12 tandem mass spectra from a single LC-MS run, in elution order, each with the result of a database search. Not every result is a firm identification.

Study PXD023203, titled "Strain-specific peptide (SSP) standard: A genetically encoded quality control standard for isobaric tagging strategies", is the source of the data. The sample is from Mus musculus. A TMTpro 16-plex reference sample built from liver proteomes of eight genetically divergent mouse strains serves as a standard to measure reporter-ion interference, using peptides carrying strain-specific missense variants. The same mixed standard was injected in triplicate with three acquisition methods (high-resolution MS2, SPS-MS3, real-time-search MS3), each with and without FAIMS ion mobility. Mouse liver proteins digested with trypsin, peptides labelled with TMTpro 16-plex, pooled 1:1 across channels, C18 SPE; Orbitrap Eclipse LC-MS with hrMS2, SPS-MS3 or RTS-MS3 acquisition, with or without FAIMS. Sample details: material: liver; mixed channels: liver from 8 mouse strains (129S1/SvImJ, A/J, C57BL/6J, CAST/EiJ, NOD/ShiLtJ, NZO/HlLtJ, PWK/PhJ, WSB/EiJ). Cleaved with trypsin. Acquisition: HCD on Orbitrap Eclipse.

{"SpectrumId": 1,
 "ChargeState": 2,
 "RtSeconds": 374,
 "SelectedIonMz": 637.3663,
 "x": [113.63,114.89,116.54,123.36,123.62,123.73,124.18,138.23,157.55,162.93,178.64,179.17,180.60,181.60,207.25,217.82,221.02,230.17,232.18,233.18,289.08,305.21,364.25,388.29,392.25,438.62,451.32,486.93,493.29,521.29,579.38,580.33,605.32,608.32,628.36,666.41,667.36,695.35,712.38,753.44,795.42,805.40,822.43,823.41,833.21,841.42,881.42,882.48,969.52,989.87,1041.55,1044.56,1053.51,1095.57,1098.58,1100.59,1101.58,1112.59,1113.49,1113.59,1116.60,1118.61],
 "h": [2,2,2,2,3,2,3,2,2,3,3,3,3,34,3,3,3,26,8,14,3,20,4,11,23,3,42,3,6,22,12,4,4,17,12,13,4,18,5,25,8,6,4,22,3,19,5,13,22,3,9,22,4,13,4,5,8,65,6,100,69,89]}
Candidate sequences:
- [+304.2071]-SDTSAGK[+304.2071] | 55%
- [+304.2071]-SS[+27.9949]TSAGK[+304.2071] | 5%
- [+304.2071]-SST[+27.9949]SAGK[+304.2071] | 5%
Fragment ions for the leading candidate:
y1	451.32
b1	392.25
b6	823.41
whole tag	305.21
b4	695.35
b3	608.32
y4	666.41
y6	882.48
y3	579.38
precursor-H2O²⁺	628.36
a6	795.42
b6-H2O	805.40
a4	667.36
a1	364.25
a3	580.33

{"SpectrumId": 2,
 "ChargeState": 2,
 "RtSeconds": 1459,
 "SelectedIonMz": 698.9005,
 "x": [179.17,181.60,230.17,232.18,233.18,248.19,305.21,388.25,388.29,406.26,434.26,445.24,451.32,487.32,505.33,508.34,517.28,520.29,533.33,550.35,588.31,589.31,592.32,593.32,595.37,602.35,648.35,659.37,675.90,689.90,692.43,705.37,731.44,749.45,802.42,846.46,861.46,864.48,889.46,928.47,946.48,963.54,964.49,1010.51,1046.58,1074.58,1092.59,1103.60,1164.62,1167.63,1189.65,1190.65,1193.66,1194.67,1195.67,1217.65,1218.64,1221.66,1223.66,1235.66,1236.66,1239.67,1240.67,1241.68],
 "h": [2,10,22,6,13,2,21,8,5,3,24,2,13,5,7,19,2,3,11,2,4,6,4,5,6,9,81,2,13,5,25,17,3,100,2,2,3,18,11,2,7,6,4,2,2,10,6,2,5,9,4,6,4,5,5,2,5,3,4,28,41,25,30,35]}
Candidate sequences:
- [+304.2071]-T[+27.9949]VDGPSGK[+304.2071] | 90%
Theoretical neutral mass: 1395.7855 Da
Backbone bonds with an ion: 7 of 7
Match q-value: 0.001
Fragment ions:
y5	749.45
b3	648.35
y4	692.43
b1	434.26
whole tag	305.21
y2	508.34
y6	864.48
b4	705.37
y1	451.32
b2	533.33
b6	889.46
b7	946.48
a2	505.33
y3	595.37
y7	963.54
precursor-H2O²⁺	689.90
a1	406.26
y5-H2O	731.44
a6	861.46
y6-H2O	846.46
b7-H2O	928.47
b5	802.42

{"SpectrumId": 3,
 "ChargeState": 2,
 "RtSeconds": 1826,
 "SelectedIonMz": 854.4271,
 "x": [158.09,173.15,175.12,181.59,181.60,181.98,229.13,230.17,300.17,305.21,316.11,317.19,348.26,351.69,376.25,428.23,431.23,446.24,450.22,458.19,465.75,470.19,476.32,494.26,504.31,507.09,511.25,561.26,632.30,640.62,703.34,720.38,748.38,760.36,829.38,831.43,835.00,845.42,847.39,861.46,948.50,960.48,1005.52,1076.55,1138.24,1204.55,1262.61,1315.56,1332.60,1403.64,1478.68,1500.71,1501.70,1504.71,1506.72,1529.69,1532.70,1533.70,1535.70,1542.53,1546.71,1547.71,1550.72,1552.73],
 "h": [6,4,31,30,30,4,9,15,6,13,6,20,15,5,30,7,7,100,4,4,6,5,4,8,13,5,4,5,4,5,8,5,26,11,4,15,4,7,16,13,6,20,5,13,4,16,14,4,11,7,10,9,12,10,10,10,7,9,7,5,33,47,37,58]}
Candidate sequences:
- [+304.2071]-AQS[+27.9949]ELSGAADEAAR | 90%
Theoretical neutral mass: 1706.8396 Da
Backbone bonds with an ion: 11 of 13
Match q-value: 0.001
Fragment ions:
y4	446.24
y1	175.12
b1	376.25
b4	748.38
y10	960.48
y3	317.19
y9	847.39
y12	1204.55
a1	348.26
b10	1262.61
b2	504.31
b8	1076.55
b5	861.46
whole tag	305.21
y13	1332.60
y8	760.36
y2-NH3	229.13
y7	703.34
precursor-H2O²⁺	845.42
y4-H2O	428.23
ADE internal	316.11
b6	948.50
y3-NH3	300.17
y1-NH3	158.09
b7	1005.52
y5	561.26
a4	720.38
y9-H2O	829.38
y6	632.30
a2	476.32

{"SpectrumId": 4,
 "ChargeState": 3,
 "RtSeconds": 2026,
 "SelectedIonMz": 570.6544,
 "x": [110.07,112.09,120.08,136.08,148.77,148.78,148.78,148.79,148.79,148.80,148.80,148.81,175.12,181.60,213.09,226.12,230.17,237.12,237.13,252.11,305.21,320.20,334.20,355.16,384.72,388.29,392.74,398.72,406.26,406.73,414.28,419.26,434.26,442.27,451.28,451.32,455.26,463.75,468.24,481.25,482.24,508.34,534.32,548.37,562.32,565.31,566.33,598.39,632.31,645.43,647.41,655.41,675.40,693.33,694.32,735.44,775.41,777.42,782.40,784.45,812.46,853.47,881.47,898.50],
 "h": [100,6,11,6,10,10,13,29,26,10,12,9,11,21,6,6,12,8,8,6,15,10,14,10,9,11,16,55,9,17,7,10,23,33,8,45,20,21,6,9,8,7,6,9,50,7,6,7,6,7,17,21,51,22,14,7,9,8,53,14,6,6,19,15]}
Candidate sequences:
- [+304.2071]-EQLHNEGFK[+304.2071] | 99%
Theoretical neutral mass: 1708.9394 Da
Backbone bonds with an ion: 8 of 8
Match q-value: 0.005
Specificity: one end was not made by the enzyme
Fragment ions:
imm(H)	110.07
b3	675.40
b2	562.32
y1	451.32
b1	434.26
y3	655.41
b5²⁺	463.75
y5-NH3	881.47
b4²⁺	406.73
a3	647.41
whole tag	305.21
y5	898.50
y4	784.45
imm(F)	120.08
a1	406.26
y2	598.39
HN internal	252.11
b4	812.46
a2	534.32

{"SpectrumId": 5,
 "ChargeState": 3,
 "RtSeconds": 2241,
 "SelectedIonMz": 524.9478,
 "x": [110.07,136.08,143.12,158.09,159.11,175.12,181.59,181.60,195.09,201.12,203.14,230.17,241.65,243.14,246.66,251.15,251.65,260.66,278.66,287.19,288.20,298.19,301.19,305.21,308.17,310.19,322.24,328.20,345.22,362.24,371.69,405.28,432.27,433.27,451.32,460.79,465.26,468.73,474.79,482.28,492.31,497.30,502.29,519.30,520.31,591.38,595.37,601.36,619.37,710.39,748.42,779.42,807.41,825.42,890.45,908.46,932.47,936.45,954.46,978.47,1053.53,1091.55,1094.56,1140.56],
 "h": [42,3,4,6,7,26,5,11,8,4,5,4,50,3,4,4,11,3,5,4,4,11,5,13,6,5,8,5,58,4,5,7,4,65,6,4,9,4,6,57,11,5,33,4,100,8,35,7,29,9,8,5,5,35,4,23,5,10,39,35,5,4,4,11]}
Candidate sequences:
- [+304.2071]-QSVES[+27.9949]DIHGLR | 90%
Theoretical neutral mass: 1571.8228 Da
Backbone bonds with an ion: 10 of 10
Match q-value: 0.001
Fragment ions:
b2	520.31
b1	433.27
y3	345.22
y4	482.28
y4²⁺	241.65
imm(H)	110.07
y8	954.46
y7	825.42
b6	978.47
y5	595.37
b2-H2O	502.29
b3	619.37
y1	175.12
whole tag	305.21
a2	492.31
y10	1140.56
y5²⁺	298.19
y8-H2O	936.45
y4-NH3	465.26
y6	710.39
b4	748.42
a3	591.38
HG internal	195.09
a1	405.28
b3-H2O	601.36
y1-NH3	158.09
IHG internal	308.17
y9	1053.53
y7-H2O	807.41
y3-NH3	328.20
IH internal	251.15
b7	1091.55
y2	288.20
y8-H2O²⁺	468.73

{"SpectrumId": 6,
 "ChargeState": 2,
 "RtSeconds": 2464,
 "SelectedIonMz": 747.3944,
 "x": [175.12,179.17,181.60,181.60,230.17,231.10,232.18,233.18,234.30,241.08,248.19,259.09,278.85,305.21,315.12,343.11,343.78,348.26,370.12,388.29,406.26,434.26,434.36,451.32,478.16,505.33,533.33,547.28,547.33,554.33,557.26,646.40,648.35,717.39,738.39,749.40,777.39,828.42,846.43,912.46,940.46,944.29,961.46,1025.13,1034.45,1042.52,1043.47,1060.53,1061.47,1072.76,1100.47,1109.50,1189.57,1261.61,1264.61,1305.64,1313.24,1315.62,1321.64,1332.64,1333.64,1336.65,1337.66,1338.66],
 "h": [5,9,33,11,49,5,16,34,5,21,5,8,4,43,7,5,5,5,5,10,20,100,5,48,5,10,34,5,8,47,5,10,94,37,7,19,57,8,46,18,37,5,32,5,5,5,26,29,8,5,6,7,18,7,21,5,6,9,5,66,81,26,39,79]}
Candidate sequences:
- [+304.2071]-EVDEYCK[+304.2071] | 99%
Theoretical neutral mass: 1492.7729 Da
Backbone bonds with an ion: 6 of 6
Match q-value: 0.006
Fragment ions:
b1	434.26
b3	648.35
b4	777.39
y1	451.32
y2	554.33
y4	846.43
whole tag	305.21
y3	717.39
b5	940.46
b2	533.33
y5	961.46
y6	1060.53
b6	1043.47
a1	406.26
a4	749.40
a5	912.46
a2	505.33
y4-H2O	828.42
precursor-H2O²⁺	738.39
y6-H2O	1042.52

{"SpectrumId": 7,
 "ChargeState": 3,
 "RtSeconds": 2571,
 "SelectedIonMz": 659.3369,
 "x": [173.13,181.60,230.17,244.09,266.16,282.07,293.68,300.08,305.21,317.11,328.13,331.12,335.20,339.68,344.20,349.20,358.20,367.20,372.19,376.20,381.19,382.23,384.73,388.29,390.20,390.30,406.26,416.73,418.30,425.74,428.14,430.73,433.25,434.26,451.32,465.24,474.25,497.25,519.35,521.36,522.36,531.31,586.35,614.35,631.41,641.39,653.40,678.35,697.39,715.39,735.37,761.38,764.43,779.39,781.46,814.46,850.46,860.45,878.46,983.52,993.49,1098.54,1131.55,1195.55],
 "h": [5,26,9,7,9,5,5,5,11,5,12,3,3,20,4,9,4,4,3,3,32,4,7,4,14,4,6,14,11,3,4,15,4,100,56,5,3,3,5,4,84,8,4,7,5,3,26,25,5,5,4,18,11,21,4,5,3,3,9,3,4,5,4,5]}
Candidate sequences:
- [+304.2071]-EPM[+15.9949]TVS[+27.9949]SDQMAK[+304.2071] | 85%
Theoretical neutral mass: 1974.9888 Da
Backbone bonds with an ion: 10 of 11
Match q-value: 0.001
Fragment ions:
b1	434.26
y2	522.36
y1	451.32
y3	653.40
b3	678.35
b4	779.39
b4-H2O	761.38
whole tag	305.21
y4-NH3	764.43
b5	878.46
b2	531.31
b3-CH4SO	614.35
DQ internal	244.09
a1	406.26
y7	1098.54
b8	1195.55
b4-CH4SO	715.39
b5-CH4SO	814.46
y4	781.46
b6	993.49
b8-CH4SO	1131.55
b5-H2O	860.45
SDQ internal	331.12
y6	983.52
a5	850.46

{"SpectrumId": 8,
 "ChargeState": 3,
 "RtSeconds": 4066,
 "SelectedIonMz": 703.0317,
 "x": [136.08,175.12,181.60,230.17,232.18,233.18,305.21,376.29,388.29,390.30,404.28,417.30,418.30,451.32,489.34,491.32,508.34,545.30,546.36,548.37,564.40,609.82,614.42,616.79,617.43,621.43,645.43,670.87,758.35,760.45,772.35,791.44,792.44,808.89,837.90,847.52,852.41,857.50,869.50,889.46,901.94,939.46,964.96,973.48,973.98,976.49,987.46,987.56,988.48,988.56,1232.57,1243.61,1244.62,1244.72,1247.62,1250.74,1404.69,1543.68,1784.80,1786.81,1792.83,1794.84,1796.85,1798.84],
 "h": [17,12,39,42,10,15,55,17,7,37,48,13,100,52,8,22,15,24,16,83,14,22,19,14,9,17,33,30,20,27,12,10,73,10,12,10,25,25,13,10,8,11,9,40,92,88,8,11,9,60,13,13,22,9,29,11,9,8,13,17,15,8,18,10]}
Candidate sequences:
- [+304.2071]-VSPDGEEGYPGELK[+304.2071] + a sodium ion in place of a proton (+21.982 Da) (site open) | 90%
Fragment ions:
whole tag	305.21
y1	451.32
b1	404.28
y13²⁺	852.41
y8²⁺	609.82
b2	491.32
imm(Y)	136.08
a1	376.29
y2	564.40
y12²⁺	808.89
y5	847.52
b6	889.46
y10	1404.69
b12	1543.68

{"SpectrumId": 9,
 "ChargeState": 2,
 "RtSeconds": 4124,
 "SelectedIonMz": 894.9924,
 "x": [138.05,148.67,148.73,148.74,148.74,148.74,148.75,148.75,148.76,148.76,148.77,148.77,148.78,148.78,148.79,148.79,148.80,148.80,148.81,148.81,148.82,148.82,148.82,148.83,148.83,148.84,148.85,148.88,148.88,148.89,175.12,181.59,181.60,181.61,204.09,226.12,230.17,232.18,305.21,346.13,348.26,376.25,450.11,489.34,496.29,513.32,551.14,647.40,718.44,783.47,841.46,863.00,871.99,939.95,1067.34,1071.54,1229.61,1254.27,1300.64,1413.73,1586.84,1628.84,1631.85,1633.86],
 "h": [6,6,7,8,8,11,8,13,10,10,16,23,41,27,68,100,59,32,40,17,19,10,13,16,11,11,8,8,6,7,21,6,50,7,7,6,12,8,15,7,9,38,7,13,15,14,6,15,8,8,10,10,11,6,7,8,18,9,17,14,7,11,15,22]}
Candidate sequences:
- [+304.2071]-AIASATEGGS[+27.9949]VPQIR | 80%
Fragment ions:
b1	376.25
y1	175.12
y12	1229.61
y13	1300.64
whole tag	305.21
y4-NH3	496.29
b4	647.40
y4	513.32
y14	1413.73
b2	489.34
y8	841.46
a1	348.26
y10	1071.54
b5	718.44

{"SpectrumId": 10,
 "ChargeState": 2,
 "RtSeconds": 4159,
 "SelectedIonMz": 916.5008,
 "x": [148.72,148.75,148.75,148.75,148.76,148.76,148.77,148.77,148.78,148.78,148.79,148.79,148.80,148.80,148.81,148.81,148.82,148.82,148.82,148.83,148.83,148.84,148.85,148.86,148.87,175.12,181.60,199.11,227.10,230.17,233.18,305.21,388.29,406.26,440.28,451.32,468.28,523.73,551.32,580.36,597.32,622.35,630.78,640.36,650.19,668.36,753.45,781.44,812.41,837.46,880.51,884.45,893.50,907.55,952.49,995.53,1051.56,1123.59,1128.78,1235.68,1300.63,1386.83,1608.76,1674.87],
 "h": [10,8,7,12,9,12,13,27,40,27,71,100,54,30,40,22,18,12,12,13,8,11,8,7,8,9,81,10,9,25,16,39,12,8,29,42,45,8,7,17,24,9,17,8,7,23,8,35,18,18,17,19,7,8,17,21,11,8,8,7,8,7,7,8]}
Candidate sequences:
- [+304.2071]-YT[+27.9949]ALVDQEEK[+304.2071] | 90%
Theoretical neutral mass: 1830.9860 Da
Backbone bonds with an ion: 9 of 9
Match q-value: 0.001
Fragment ions:
b1	468.28
y1	451.32
whole tag	305.21
b4	781.44
a1	440.28
b2	597.32
b3	668.36
b6	995.53
y4	837.46
y2	580.36
y5	952.49
b5	880.51
y6	1051.56
a4	753.45
b7	1123.59
a3	640.36
y8	1235.68

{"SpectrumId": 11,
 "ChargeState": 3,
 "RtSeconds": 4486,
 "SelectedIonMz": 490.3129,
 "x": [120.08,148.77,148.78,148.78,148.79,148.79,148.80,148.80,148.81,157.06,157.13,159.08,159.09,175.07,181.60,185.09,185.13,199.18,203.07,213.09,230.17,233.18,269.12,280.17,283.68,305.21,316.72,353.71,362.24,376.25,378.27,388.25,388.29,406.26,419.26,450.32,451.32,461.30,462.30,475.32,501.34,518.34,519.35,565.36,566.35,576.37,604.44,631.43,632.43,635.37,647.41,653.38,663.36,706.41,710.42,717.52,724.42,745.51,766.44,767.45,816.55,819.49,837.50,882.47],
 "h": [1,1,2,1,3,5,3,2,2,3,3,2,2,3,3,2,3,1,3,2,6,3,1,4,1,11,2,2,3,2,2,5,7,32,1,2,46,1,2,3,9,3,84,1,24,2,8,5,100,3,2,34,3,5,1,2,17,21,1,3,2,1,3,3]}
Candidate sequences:
- [+304.2071]-TIILASDK[+304.2071] | 99%
Theoretical neutral mass: 1467.9158 Da
Backbone bonds with an ion: 7 of 7
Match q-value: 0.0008
Specificity: one end was not made by the enzyme
Fragment ions:
b3	632.43
b2	519.35
y1	451.32
y3	653.38
b1	406.26
y2	566.35
b4	745.51
y4	724.42
whole tag	305.21
b2-H2O	501.34
a3	604.44
y4-H2O	706.41
y3-H2O	635.37
SD internal	203.07
LA-CO internal	157.13
y5	837.50
LA internal	185.13
SD-CO internal	175.07
a1	378.27
b5	816.55
AS internal	159.08
a4	717.52
y4-H2O²⁺	353.71
y5²⁺	419.26
y2²⁺	283.68
y5-H2O	819.49

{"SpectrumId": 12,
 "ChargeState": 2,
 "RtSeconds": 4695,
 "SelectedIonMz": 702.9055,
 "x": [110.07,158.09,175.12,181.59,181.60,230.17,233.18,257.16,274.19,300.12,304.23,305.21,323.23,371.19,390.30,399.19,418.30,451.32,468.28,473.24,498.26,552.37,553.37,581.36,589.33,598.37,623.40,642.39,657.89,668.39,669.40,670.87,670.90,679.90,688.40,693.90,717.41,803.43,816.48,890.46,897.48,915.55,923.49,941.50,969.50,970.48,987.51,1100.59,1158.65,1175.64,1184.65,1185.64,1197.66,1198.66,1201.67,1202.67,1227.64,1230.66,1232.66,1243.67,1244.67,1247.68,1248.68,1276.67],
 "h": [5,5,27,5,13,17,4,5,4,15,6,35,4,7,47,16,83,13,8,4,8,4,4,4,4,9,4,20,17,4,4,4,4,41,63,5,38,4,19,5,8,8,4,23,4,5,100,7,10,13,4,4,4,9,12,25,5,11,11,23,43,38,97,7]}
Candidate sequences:
- [+304.2071]-LPSDVVTS[+27.9949]VR | 50%
- [+304.2071]-LPSDVVT[+27.9949]SVR | 40%
Fragment ions for the leading candidate:
y9	987.51
b1	418.30
y6	688.40
a1	390.30
b4	717.41
whole tag	305.21
y1	175.12
b5	816.48
PSDV internal	399.19
PSD internal	300.12
PSDVV internal	498.26
b6	915.55
y1-NH3	158.09
precursor-H2O²⁺	693.90
y2-NH3	257.16
y9-NH3	970.48
y8	890.46
y7	803.43
y2	274.19
y9-H2O	969.50
y4-NH3	473.24
y5	589.33